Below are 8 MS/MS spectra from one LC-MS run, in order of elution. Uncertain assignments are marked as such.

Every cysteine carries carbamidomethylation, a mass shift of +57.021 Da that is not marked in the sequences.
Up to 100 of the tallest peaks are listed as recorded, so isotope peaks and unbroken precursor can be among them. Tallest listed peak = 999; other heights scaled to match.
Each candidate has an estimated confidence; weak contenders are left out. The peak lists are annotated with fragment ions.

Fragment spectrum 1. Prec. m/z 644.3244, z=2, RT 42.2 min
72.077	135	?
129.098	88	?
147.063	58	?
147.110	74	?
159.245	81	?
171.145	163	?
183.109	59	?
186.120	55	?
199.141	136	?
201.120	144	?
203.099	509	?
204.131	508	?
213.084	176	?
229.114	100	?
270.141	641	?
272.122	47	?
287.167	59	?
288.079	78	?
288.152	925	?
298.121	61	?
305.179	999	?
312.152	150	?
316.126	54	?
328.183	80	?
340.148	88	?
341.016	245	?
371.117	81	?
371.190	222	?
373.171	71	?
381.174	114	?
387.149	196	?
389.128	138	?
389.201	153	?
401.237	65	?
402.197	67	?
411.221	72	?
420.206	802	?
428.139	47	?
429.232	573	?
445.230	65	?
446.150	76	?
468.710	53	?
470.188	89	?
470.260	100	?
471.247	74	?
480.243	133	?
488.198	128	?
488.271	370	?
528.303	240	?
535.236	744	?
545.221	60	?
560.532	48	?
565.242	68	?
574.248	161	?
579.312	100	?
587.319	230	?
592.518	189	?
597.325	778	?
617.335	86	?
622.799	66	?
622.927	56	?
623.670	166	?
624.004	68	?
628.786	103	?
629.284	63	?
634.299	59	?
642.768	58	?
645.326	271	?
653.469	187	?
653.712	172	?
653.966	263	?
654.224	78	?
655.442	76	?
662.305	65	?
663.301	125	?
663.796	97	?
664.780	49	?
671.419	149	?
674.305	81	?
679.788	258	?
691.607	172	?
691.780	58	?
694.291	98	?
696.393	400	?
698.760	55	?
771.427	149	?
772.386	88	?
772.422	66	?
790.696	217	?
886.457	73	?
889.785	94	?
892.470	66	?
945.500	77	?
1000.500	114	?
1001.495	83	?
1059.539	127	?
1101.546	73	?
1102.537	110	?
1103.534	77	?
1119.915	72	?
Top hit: unidentified

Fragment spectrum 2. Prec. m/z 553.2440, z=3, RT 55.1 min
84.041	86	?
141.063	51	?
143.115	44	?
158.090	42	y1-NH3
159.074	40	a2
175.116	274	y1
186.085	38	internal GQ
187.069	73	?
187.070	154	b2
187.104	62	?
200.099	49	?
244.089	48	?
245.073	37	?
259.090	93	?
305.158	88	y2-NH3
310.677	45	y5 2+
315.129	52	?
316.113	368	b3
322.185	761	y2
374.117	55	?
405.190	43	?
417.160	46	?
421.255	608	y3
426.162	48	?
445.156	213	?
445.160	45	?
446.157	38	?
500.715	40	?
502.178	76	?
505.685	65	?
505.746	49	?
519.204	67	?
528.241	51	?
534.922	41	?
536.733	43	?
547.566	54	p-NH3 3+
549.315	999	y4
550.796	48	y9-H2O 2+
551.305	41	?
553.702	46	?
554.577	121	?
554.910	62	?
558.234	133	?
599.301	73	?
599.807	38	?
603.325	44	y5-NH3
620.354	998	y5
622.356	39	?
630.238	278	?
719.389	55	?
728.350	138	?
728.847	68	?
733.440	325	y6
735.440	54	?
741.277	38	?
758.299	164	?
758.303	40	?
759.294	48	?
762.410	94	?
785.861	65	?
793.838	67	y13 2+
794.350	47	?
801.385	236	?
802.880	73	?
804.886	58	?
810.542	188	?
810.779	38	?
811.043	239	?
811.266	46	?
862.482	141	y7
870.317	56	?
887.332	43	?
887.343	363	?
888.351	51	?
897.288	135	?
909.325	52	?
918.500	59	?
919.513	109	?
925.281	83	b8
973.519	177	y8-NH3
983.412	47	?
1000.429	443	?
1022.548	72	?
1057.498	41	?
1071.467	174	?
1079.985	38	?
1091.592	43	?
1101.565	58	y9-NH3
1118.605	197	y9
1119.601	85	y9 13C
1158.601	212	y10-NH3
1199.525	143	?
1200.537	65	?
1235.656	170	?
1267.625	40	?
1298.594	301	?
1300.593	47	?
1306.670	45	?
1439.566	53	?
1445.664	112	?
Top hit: ADEEGQQEIAQVFR plus a potassium ion in place of a proton (+37.956 Da), site not determined (90%)

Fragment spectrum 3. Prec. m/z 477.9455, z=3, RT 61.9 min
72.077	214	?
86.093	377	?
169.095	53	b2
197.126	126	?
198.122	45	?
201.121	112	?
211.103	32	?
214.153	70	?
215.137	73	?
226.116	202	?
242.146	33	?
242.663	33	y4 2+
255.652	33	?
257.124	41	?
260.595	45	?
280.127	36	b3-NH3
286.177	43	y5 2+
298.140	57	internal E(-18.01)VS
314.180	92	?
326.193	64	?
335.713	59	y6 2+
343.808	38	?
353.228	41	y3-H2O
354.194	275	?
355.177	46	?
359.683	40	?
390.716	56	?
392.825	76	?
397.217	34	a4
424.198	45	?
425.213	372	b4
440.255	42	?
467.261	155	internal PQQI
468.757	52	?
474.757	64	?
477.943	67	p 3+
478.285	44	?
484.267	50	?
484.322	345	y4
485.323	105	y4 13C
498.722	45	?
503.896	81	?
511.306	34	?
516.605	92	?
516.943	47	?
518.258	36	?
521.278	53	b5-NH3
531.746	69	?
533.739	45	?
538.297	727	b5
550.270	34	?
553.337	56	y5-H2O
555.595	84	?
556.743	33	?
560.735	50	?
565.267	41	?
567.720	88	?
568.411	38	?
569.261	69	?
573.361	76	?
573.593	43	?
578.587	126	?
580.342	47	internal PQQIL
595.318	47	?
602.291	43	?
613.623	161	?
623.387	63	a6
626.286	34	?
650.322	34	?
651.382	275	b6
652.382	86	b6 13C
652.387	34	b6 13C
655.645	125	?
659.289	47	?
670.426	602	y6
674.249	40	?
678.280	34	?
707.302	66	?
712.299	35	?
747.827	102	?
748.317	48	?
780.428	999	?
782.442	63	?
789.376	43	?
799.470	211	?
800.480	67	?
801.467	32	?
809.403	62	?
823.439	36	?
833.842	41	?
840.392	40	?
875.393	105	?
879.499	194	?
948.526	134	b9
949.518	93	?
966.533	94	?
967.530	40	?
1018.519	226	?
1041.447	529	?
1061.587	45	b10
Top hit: APQQILE(-18.01)VSLPVR (75%); or APQQILEVS(-18.01)LPVR (10%); or anything else (15%)
The doubt is over which residue is modified.

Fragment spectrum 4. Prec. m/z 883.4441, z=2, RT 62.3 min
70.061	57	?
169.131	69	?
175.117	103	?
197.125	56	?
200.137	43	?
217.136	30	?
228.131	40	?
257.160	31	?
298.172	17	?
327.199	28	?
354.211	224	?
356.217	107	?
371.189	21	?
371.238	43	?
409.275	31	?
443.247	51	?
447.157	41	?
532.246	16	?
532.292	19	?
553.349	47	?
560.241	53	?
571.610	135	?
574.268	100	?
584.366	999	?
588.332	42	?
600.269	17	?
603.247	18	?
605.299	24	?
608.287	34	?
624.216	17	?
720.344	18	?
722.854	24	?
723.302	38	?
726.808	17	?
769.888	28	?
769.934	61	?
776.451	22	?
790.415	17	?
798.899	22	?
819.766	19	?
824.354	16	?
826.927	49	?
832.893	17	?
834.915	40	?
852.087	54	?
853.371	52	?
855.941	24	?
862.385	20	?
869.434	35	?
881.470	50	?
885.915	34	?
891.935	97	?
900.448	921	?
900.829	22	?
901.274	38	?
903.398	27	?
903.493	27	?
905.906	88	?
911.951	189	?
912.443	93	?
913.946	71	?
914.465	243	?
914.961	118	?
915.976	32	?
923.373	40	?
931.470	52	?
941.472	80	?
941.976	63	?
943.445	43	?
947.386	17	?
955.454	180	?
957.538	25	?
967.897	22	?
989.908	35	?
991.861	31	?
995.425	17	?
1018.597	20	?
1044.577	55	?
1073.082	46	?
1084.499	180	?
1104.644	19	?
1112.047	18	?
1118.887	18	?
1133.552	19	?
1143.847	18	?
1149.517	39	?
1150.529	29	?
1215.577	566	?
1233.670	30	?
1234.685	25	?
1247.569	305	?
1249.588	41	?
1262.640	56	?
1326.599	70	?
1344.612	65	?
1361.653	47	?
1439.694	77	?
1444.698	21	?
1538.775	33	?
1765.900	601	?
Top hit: unknown

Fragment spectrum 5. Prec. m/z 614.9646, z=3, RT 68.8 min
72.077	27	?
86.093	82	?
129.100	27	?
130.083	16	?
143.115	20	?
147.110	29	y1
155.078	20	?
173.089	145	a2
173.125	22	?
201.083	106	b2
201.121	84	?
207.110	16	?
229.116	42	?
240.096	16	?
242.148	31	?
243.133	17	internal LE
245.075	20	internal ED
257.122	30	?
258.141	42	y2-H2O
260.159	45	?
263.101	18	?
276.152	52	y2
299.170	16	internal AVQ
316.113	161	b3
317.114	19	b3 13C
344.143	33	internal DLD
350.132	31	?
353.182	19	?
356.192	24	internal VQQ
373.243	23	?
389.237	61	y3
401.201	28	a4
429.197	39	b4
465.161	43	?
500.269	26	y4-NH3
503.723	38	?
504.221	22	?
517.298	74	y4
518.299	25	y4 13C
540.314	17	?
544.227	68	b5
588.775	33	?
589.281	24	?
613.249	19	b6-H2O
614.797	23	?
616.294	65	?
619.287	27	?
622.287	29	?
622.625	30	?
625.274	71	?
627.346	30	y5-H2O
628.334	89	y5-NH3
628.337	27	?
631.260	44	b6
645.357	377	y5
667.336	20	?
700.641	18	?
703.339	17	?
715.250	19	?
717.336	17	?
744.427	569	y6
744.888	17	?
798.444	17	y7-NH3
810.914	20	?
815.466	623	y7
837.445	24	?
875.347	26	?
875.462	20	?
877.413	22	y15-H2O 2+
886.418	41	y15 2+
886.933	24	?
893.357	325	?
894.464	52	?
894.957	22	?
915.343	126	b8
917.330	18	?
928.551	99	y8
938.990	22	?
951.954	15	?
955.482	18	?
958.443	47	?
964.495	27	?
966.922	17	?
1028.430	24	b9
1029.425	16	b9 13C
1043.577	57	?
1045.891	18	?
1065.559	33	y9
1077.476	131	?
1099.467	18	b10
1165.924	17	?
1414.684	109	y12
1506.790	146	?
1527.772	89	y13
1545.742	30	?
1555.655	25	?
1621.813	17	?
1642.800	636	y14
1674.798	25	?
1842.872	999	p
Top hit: AEDLDSFDIAVQQLEK and a sodium ion in place of a proton (+21.982 Da), position not fixed by the fragments (90%)

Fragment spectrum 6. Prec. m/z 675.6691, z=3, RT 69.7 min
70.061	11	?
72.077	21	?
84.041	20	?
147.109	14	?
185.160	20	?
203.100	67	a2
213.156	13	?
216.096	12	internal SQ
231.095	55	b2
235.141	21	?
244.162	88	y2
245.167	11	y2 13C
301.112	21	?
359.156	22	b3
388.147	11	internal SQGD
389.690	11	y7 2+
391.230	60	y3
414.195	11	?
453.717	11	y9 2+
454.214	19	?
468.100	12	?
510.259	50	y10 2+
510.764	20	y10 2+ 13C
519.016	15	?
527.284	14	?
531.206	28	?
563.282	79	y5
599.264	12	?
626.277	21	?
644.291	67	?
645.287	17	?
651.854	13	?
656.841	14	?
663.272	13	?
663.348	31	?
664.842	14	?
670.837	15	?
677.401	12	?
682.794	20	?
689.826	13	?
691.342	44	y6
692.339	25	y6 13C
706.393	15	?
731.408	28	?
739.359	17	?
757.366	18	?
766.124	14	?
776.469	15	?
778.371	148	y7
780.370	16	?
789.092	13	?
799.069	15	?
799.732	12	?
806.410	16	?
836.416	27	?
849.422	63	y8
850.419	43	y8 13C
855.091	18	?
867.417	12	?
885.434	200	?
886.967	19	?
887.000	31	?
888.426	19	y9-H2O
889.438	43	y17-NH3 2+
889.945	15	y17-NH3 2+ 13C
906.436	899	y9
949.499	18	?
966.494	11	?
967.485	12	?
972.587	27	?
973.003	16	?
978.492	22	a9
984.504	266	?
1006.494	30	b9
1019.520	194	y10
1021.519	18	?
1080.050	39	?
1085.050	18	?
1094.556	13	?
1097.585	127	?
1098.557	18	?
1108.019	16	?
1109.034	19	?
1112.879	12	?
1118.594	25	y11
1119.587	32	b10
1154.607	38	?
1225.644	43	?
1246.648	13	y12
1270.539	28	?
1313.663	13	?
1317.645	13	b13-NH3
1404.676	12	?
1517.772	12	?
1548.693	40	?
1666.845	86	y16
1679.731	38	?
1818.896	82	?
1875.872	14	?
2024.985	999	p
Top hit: TEQGDLLQVLGASQGDFPK + a sodium ion in place of a proton (+21.982 Da) (site open) (90%)

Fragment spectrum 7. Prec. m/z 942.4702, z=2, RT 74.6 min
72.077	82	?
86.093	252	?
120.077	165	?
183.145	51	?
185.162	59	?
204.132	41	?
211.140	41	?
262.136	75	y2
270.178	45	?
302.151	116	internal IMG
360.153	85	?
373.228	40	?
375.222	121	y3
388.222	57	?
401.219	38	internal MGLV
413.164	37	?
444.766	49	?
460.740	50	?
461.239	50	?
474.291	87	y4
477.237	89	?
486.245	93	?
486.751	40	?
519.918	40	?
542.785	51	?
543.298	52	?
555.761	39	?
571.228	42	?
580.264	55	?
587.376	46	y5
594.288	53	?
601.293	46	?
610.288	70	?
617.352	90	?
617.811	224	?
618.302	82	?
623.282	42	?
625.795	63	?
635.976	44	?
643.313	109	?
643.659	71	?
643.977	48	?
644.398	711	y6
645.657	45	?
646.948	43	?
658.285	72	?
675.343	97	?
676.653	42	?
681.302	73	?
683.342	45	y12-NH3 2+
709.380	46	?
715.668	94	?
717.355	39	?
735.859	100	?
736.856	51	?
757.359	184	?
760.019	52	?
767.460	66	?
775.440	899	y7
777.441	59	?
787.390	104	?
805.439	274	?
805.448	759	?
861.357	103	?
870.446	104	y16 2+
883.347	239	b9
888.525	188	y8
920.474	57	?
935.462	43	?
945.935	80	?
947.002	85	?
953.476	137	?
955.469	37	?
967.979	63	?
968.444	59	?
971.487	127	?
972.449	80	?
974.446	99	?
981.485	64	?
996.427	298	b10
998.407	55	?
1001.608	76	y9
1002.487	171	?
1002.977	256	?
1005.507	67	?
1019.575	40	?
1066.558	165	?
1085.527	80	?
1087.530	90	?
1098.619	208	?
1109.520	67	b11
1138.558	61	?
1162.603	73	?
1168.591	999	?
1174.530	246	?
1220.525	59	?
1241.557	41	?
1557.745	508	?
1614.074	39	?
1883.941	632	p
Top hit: SGGSVNETELIMGLVIDK with a sodium ion in place of a proton (+21.982 Da) (unlocalised) (90%)

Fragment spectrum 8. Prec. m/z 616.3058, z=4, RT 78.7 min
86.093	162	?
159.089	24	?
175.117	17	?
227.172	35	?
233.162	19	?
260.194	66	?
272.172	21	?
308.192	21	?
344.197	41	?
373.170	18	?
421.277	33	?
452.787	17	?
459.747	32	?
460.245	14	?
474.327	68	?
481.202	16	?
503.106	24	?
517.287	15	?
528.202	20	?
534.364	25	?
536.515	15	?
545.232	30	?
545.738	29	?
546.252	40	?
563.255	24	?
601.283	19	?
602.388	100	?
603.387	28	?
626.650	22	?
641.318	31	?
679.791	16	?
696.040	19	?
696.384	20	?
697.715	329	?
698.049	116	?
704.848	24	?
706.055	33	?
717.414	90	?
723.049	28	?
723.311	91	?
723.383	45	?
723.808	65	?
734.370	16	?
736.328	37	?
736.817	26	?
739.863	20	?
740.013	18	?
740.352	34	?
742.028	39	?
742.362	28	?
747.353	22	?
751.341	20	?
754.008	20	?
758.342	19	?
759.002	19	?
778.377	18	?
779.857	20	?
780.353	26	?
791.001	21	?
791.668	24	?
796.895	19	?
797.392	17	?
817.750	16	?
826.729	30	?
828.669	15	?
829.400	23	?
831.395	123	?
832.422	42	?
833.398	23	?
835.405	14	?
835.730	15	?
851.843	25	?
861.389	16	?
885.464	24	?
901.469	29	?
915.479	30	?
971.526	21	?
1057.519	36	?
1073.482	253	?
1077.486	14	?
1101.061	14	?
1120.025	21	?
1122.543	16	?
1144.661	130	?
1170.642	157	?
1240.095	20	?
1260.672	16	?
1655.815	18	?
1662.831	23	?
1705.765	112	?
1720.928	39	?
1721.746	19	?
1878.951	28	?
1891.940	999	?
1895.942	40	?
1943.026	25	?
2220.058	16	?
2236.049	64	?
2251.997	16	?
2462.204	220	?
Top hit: no peptide assigned

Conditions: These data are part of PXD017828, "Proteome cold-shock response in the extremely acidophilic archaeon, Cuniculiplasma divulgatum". Material from Cuniculiplasma divulgatum was analysed. The study asks how the acidophilic archaeon Cuniculiplasma divulgatum responds to a short cold shock. Triplicate exponential cultures grown at 37 °C were split; one half was placed at 0 °C for 3 h while the other half stayed at 37 °C, and intracellular proteomes were compared by label-free quantification. Sample conditions: strain: S5 (JCM 30642T); material: cells; medium: modified DSMZ medium 88. Protease used: trypsin.